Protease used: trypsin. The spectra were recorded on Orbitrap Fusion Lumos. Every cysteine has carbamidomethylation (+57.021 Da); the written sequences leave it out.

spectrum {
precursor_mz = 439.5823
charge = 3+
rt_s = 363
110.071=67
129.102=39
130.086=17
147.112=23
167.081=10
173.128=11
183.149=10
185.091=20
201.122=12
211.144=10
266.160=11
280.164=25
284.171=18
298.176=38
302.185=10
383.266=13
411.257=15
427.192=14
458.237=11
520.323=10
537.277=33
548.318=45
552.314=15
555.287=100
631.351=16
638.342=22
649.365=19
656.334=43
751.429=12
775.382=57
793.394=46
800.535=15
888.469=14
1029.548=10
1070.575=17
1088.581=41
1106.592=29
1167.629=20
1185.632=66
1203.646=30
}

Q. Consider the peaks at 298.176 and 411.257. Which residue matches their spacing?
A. The peaks are 113.081 apart, matching leucine or isoleucine (L/I) with residue mass 113.084.

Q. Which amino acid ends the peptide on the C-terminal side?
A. K = lysine.

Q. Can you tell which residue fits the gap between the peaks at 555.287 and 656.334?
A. Peak-to-peak difference 101.047; matches threonine (T), residue mass 101.048.

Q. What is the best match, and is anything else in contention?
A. LPSLLHTPSSHK (secure, 99%)

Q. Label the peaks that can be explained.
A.
* 110.071 = Imm-H
* 129.102 = y1-H2O
* 130.086 = y1-NH3
* 147.112 = y1
* 167.081 = int PS-H2O
* 173.128 = int SL-CO
* 183.149 = a2
* 185.091 = int PS
* 201.122 = int SL
* 211.144 = b2
* 266.160 = y2-H2O
* 280.164 = b3-H2O
* 284.171 = y2
* 298.176 = b3
* 383.266 = a4
* 411.257 = b4
* 458.237 = y4
* 537.277 = y5-H2O
* 548.318 = int PSLLH
* 555.287 = y5
* 649.365 = int PSLLHT
* 656.334 = y6
* 775.382 = y7-H2O
* 793.394 = y7
* 888.469 = y8-H2O
* 1088.581 = y10-H2O
* 1106.592 = y10
* 1185.632 = y11-H2O
* 1203.646 = y11